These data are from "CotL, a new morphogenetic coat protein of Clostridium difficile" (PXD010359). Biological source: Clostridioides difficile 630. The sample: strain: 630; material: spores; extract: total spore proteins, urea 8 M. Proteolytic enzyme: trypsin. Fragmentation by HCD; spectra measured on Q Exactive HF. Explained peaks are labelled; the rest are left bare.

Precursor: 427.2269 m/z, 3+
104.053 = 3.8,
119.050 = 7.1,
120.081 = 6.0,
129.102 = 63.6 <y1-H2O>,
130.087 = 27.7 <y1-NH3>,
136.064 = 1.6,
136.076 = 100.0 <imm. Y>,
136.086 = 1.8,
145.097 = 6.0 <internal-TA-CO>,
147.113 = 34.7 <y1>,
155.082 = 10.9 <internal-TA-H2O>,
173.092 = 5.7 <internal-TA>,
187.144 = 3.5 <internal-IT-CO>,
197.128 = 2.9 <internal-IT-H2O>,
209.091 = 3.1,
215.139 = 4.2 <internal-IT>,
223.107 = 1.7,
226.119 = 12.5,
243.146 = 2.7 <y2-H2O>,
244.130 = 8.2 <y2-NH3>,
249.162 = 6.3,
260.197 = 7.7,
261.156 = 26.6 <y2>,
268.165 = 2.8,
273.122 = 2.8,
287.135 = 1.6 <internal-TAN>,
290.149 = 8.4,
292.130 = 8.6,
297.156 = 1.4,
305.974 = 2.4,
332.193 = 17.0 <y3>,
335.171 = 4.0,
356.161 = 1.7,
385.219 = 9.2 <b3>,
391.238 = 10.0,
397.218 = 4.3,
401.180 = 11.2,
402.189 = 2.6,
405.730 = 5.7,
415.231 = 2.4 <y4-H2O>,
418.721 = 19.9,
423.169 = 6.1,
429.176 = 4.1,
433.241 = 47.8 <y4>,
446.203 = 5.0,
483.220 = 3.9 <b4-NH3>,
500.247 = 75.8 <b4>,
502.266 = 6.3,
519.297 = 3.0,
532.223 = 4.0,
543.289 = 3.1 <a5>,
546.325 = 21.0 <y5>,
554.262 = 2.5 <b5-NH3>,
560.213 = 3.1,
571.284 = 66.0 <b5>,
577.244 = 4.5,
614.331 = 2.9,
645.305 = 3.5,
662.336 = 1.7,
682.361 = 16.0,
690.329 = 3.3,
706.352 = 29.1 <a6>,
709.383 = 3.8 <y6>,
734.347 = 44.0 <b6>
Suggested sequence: RLDDAYITANK [99%]
Chemical formula: C55H90N16O19
Explained intensity: 76%
Bonds covered: 8 of 10
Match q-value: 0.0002
Protein: Serine hydroxymethyltransferase (glyA, Q183G0)
Protein positions: 331-341
Taxon: Clostridioides difficile
Neutral mass: 1278.659 Da
Stretches of unproven order: R1-D3